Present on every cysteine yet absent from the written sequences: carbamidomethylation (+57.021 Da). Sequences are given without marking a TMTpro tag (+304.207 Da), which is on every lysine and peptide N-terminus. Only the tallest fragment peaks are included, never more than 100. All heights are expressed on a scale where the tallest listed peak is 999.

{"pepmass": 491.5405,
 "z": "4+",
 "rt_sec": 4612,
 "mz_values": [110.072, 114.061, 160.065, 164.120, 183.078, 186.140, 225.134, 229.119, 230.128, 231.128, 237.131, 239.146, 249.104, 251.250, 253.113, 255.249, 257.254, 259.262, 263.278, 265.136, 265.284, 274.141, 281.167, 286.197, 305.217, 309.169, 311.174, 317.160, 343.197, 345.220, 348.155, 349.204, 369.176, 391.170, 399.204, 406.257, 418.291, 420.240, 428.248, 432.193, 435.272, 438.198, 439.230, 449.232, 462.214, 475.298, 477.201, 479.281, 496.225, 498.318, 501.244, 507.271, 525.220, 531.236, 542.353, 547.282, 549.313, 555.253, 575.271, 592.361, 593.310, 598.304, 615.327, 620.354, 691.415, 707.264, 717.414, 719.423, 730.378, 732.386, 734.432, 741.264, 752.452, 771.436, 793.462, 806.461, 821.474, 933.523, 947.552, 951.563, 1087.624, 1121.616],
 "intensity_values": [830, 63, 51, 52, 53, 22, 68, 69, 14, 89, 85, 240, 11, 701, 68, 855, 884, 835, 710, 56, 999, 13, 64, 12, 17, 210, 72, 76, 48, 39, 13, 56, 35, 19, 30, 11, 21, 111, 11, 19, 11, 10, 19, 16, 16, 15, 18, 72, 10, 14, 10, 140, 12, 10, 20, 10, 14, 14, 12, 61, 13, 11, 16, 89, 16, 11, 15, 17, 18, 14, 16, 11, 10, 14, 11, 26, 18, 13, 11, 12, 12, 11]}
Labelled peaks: nothing assigned
Possible sequences: unidentified

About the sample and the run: Taxonomy: Cricetulus griseus. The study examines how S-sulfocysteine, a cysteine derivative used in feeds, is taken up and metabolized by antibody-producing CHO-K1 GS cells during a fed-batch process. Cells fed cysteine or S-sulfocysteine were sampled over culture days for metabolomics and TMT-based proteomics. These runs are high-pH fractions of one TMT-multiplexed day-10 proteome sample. Sample details: run type: fraction series; strain: CHO-K1 GS; material: cells; extract: tryptic peptides, high pH reversed-phase fraction; fraction: fraction 4. Digestion: trypsin. For these measurements the instrument was timsTOF Pro.